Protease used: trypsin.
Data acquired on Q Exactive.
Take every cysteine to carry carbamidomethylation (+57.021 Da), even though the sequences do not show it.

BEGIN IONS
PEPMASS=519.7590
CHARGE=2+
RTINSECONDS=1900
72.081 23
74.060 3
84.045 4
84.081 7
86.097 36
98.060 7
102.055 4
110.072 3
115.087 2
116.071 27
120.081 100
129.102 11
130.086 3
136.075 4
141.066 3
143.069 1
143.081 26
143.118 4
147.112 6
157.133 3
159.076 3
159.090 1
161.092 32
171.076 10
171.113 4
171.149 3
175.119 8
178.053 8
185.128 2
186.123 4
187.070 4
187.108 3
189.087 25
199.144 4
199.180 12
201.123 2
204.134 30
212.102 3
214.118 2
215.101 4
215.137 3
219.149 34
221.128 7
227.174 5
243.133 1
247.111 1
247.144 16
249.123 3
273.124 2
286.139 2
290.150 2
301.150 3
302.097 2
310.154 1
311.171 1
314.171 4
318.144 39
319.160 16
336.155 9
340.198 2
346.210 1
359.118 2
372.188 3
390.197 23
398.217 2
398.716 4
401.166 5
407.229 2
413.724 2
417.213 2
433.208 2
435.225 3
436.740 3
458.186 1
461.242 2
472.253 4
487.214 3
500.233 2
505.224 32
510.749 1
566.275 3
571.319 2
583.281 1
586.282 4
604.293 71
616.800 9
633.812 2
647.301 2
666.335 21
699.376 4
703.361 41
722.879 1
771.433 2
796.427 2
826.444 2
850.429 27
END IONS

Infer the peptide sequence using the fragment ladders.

Taking the precursor at m/z 519.7590 with its charge of 2+, we get a neutral mass of 1037.503 Da.

y series, read from the C-terminus, starting from water plus a proton (19.018):
y1 147.112: +128.094 = K
y2 204.134: +57.022 = G
y3 319.160: +115.026 = D
y4 390.197: +71.037 = A
y5 505.224: +115.027 = D
y6 604.293: +99.069 = V
y7 703.361: +99.068 = V
y8 850.429: +147.068 = F
Going from the last y ion to the whole peptide (MH+): 188.08 = a gap (could be G + M, or S + T, in either order)

Reading from the N-terminal end, the b series starts at a proton (1.007):
b2 189.087: +188.080 = a gap (could be G + M, or S + T, in either order)
b3 336.155: +147.068 = F
b4 435.225: +99.070 = V

What the steps support is {188.080}FVVDADGK; they leave the rest open.

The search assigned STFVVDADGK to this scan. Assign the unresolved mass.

ST weighs 188.080, for the gap of 188.080.
The peptide's calculated mass is 1037.503 Da.

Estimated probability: 99%
Peak assignments:
120.081 imm F
604.293 y6
703.361 y7
318.144 b3-H2O
219.149 internal-FV-CO
505.224 y5
161.092 a2
204.134 y2
850.429 y8
189.087 b2
72.081 imm V
390.197 y4
247.144 internal-FV
319.160 y3
129.102 y1-H2O
171.076 b2-H2O
336.155 b3
84.081 imm K-NH3
221.128 internal-TF-CO
147.112 y1
401.166 internal-VDAD
586.282 y6-H2O
186.123 y2-H2O
199.144 internal-VV
187.070 internal-DA
314.171 internal-VVD
215.101 internal-VD
171.149 internal-VV-CO
74.060 imm T
249.123 internal-TF
435.225 b4
130.086 y1-NH3
301.150 y3-H2O
159.076 internal-DA-CO
372.188 y4-H2O
487.214 y5-H2O
187.108 y2-NH3
407.229 a4
417.213 b4-H2O
302.097 internal-DAD
286.139 internal-VDA
359.118 internal-DADG
346.210 internal-FVV
510.749 p-H2O^2+